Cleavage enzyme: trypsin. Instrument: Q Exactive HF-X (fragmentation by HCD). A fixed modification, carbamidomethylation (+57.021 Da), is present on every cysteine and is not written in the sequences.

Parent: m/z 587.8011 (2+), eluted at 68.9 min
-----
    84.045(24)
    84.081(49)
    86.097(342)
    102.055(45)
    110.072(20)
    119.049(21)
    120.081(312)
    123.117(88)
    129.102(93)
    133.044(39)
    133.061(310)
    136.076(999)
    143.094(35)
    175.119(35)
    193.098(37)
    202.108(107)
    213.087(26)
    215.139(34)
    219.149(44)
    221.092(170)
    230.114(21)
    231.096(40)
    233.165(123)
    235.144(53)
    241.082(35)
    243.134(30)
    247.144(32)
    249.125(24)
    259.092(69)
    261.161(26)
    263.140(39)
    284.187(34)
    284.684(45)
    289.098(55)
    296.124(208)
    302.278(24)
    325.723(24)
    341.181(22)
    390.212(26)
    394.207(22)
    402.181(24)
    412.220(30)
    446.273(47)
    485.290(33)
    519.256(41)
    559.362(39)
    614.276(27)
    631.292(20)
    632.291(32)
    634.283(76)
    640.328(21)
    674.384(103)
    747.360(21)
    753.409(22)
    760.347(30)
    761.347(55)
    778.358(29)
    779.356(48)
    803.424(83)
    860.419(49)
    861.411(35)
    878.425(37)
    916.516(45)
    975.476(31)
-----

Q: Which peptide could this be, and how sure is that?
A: {"EELEDLTRGL": 0.99}

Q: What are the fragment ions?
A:
- y4, 446.27
- y5, 559.36
- y6, 674.38
- y7, 803.42
- y8, 916.52
- b2, 259.09
- b2-H2O, 241.08
- a1, 102.06
- a2, 231.10
- imm(E-H2O), 84.05
- imm(L/I), 86.10
Probable co-eluting peptide: FLPDKAIDLIDEGSAR, 3+, precursor 587.31. Ions: y1 175.12, b2 261.16, y4 390.21, y5 519.26, y6 634.28, y7 747.36, y9 975.48